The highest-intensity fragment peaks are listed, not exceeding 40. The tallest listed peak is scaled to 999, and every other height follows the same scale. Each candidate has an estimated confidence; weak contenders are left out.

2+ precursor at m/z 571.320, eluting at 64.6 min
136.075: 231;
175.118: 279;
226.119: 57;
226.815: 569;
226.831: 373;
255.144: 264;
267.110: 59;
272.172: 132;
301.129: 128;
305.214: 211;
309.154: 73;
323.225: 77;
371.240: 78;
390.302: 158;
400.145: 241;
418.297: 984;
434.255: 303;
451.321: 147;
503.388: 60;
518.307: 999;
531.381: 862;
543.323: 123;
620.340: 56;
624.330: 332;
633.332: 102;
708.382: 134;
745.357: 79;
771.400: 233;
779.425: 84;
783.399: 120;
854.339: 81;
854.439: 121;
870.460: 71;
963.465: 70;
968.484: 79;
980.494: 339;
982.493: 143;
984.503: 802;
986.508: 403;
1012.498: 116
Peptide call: [TMTpro]-GFN[Deamidated]FVPR
Match confidence: 0.99
Not ruled out: n/a
PTMs: a TMTpro tag on the N-terminus and deamidation on N3 | Monoisotopic mass: 1140.6252 Da | Explained intensity: 28% | Protein match: Putative secreted protein (Bd2851, Q6MJC9) | Residues: 98-104 | Protein's organism: Bdellovibrio bacteriovorus
Matched peaks:
y1: 175.118
y2: 272.172
y3: 371.240
y4: 518.307
y5: 633.332
b3: 624.330
b4: 771.400
b5: 870.460
y2-NH3: 255.144
cleaved tag: 305.214

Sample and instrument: Protein cleavage by trypsin. Spectra were acquired on Orbitrap Fusion Lumos.